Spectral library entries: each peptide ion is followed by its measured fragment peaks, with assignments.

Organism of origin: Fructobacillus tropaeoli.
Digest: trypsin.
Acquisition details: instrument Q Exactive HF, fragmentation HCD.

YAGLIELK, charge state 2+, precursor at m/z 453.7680
55.055 1
69.070 1
72.081 14
84.045 2 E-H2O immonium
84.081 3 K-NH3 immonium
86.097 47 L/I immonium
91.054 3
102.055 1 E immonium
110.071 2
119.049 3
120.081 3
129.066 2 AG internal
129.102 5 y_1-H2O
130.087 3 y_1-NH3
136.076 100 Y immonium
143.118 2 GL-CO internal
147.044 3
147.113 7 y_1
157.133 2
171.113 2 GL internal
175.119 2
185.165 9
197.129 4
207.113 42 a_2
213.160 3
215.139 8 IE-CO internal
235.107 11 b_2
239.174 1
242.150 3 AGL internal
242.185 1 y_2-H2O
243.133 6 IE internal
260.197 11 y_2
284.197 6 GLI internal
292.130 3 b_3
300.155 1
303.733 3
327.239 2
355.234 1 AGLI internal
356.220 2 LIE internal
371.231 6 y_3-H2O
385.243 2
389.239 5 y_3
413.238 6 GLIE internal
440.235 4
484.274 2
502.323 3 y_4
555.266 1
668.343 1
672.427 9 y_6
693.400 1
743.465 5 y_7
ID confidence: confident, 99%